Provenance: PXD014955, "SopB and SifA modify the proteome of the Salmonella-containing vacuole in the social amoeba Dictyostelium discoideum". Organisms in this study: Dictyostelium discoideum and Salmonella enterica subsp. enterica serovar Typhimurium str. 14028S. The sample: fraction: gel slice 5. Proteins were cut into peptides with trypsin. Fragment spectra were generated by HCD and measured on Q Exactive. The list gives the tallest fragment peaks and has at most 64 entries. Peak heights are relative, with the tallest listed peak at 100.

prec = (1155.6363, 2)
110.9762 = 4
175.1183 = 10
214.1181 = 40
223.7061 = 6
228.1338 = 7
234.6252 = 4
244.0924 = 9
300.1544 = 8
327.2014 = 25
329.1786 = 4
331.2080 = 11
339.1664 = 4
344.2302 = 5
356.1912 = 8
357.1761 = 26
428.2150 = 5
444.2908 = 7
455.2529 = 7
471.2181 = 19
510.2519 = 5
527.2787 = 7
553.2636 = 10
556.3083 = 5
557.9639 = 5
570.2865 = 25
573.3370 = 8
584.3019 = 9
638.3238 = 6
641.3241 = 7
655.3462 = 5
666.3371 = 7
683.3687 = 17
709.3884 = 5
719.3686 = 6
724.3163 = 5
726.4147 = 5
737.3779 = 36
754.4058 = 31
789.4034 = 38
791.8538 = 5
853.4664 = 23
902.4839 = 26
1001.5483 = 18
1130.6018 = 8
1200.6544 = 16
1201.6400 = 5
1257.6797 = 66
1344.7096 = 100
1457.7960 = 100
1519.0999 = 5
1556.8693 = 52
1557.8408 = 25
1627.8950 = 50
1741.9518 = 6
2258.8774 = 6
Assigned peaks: y1 +R = 175.12, y3 +GV = 331.21, y4 +L = 444.29, y5 +E = 573.34, y7 +SE = 789.40, y8 +I = 902.48, y9 +V = 1001.55, y11 +AQ = 1200.65, y12 +G = 1257.68, y13 +S = 1344.71, y14 +I = 1457.80, y15 +V = 1556.87, y16 +A = 1627.90, b2 +VN = 214.12, b3 +L = 327.20, b5 +QD = 570.29, b6 +I = 683.37, b7 +A = 754.41, b8 +V = 853.47, y5-NH3 = 556.31, b5-NH3 = 553.26, b6-NH3 = 666.34, b7-NH3 = 737.38, a7 = 726.41, internal-NL = 228.13, internal-QD = 244.09, internal-DIA = 300.15, internal-ISGA = 329.18, internal-NLQ = 356.19, internal-LQD = 357.18, internal-QDIA = 428.22, internal-NLQD = 471.22
Candidate: VNLQDIAVISGAQVISEELGVR, confident
Calculated mass: 2309.2591 Da
Matched intensity: 85%
Protein: 60 kDa heat shock protein, mitochondrial (hspA, Q54J97)